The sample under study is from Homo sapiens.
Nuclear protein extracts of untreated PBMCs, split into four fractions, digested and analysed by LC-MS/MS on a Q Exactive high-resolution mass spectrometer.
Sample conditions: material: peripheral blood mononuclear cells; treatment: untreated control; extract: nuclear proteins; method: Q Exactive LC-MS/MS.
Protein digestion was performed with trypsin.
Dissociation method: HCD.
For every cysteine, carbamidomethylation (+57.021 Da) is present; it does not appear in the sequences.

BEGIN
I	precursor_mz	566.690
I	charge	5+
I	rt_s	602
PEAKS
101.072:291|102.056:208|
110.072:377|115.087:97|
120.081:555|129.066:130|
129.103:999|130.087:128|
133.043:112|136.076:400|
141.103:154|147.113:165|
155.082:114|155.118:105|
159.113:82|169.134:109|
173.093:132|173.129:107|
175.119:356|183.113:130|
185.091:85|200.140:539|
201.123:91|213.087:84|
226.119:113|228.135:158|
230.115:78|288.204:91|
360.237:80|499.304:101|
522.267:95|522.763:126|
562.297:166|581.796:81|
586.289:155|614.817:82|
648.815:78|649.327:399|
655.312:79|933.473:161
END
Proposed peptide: NIDPVKNKEINSDQATQGNISSDRGK selected as M+1
Probability: 90%
Lower-ranked matches: nothing close
Modifications: none; Molecular formula: C115H194N38O45; Theoretical neutral mass: 2827.4060 Da; Matched intensity: 47%; Protein: Sister chromatid cohesion protein PDS5 homolog A (PDS5A, Q29RF7); Location: 1212-1237; Taxon: Homo sapiens
Peak annotations: [(101.07, "Imm-Q"), (102.06, "Imm-E"), (129.10, "y(1)-H2O"), (130.09, "y(1)-NH3"), (147.11, "y(1)"), (200.14, "a(2)"), (228.14, "b(2)"), (360.24, "y(3)"), (522.27, "y(10)-H2O^2"), (522.76, "y(10)-NH3^2"), (562.30, "y(5)"), (581.80, "y(11)^2"), (649.33, "y(6)"), (933.47, "y(9)")]